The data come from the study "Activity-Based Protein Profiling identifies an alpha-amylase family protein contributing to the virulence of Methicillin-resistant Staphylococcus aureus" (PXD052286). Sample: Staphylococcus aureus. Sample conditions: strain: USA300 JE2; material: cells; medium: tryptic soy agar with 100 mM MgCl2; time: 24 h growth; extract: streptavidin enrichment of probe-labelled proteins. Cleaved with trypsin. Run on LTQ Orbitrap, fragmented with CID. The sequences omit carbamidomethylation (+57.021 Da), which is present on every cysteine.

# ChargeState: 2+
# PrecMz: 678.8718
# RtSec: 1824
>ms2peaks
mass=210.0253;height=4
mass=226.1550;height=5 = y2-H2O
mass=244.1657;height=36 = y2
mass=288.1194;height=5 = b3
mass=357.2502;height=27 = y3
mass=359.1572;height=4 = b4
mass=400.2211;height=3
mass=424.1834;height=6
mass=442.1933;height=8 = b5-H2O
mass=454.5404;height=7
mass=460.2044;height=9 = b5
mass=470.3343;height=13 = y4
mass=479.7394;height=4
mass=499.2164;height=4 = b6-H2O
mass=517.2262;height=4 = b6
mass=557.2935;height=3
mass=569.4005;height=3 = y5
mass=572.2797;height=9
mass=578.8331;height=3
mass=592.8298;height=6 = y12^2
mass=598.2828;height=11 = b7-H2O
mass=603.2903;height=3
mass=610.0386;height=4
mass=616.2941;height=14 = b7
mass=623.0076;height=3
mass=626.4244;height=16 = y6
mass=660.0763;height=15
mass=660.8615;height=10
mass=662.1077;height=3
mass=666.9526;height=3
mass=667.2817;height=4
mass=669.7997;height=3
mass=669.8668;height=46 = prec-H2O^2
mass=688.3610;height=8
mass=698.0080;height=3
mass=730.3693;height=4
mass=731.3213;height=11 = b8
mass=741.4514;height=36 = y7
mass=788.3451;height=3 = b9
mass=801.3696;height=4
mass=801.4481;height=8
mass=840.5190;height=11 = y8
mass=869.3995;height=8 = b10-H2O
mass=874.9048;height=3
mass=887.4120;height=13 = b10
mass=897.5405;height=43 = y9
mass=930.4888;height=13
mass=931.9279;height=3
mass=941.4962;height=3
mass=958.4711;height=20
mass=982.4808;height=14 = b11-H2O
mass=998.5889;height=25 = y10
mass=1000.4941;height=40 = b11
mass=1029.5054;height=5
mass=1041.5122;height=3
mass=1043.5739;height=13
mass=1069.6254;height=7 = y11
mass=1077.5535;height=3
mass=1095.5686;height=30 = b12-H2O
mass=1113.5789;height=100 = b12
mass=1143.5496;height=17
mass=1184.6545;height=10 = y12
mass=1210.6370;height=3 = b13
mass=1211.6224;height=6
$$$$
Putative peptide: TADATGVDGVIIPK - near certain, 99%
Calculated mass: 1355.7296 Da | Explained intensity: 74% | Backbone bonds with an ion: 12 of 13 | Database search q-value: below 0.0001 | From protein: Putative TrmH family tRNA/rRNA methyltransferase (SAV0531, Q99W72) | Protein's organism: Staphylococcus aureus | Measured neutral mass: 1355.729 Da